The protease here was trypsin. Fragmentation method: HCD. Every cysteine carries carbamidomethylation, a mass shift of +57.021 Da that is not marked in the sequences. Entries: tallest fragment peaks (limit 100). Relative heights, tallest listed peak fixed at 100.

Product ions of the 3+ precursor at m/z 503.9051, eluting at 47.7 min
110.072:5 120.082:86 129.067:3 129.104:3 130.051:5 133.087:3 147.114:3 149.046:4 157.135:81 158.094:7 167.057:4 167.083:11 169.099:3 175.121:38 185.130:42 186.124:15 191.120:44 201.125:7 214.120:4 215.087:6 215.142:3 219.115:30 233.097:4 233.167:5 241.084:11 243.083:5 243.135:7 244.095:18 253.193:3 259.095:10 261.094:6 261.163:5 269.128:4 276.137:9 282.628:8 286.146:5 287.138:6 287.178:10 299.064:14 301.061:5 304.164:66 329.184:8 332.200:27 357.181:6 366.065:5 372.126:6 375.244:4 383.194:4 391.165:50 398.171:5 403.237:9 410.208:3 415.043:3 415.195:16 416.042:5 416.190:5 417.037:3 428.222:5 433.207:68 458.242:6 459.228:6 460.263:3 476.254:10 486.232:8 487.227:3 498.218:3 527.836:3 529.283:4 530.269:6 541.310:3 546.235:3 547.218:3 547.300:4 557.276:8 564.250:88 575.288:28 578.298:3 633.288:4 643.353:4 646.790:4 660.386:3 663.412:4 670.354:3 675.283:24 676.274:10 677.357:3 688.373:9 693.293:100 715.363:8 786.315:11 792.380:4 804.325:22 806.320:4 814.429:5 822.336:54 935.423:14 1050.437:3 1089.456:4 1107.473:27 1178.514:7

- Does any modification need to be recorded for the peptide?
  No, nothing to report.

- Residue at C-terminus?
  Arginine (R).

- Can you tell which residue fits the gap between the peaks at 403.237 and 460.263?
  A residue mass of 57.021, that of glycine (G), matches the observed gap of 57.026.

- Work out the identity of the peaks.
  693.293 → y5
564.250 → y4
120.082 → immonium F
157.135 → a2
433.207 → y3
304.164 → y2
822.336 → y6
391.165 → internal FAGD
191.120 → internal FA-CO
185.130 → b2
175.121 → y1
219.115 → internal FA
575.288 → b6
1107.473 → y9
332.200 → b3
675.283 → y5-H2O
804.325 → y6-H2O
244.095 → internal AGD
415.195 → y3-H2O
935.423 → y7
241.084 → internal EE-H2O
259.095 → internal EE
403.237 → b4
276.137 → internal FAG
688.373 → b7
557.276 → b6-H2O
282.628 → y4^2
158.094 → y1-NH3
243.135 → internal IE
1178.514 → y10
357.181 → internal AGDI
287.138 → y2-NH3
261.094 → internal EM
243.083 → internal EM-H2O
233.167 → internal LF-CO
261.163 → internal LF
1089.456 → y9-H2O
233.097 → internal EM-CO
375.244 → a4
460.263 → b5
547.218 → y4-NH3
215.142 → internal IE-CO
129.067 → internal AG
546.235 → y4-H2O

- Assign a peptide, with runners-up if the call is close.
  ALFAGDIEEMEER
Probability: 99%

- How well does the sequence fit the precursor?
  The theoretical value, m/z 503.9012, yields a relative error of +7.8 ppm.

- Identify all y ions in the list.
  y1, y2, y3, y4, y5, y6, y7, y9 and y10.